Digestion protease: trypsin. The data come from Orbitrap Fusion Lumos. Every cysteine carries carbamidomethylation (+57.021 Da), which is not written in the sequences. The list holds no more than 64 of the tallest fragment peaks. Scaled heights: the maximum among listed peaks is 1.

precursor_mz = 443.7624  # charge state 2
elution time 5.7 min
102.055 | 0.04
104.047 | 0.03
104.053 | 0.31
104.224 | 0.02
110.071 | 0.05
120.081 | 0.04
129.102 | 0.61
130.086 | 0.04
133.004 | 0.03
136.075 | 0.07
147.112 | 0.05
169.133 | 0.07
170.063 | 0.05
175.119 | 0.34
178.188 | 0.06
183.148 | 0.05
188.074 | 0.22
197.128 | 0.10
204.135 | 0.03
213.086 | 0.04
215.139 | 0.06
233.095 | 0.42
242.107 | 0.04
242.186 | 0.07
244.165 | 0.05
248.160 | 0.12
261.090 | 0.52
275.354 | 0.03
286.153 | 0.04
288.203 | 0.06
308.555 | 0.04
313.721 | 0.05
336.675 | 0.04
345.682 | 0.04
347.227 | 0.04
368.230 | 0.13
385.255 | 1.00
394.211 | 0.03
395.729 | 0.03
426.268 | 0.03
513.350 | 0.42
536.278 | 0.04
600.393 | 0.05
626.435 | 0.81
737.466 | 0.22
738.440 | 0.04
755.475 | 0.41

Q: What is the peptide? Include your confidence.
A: MELKPLR
Assignment confidence: very strong
Also possible: none found

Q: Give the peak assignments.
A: 102.055 [imm(E)], 104.053 [imm(M)], 175.119 [y1], 233.095 [a2], 242.186 [internal LK], 261.090 [b2], 288.203 [y2], 313.721 [y5(2+)], 368.230 [y3-17], 385.255 [y3], 513.350 [y4], 626.435 [y5], 737.466 [y6-18], 755.475 [y6]

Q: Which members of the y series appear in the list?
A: y1, y2, y3, y4, y5 and y6.

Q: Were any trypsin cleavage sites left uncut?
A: No.

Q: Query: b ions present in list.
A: b2.

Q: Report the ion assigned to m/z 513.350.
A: The ion observed at m/z 513.350 is y4. It represents the last 4 residues (KPLR), charge 1+.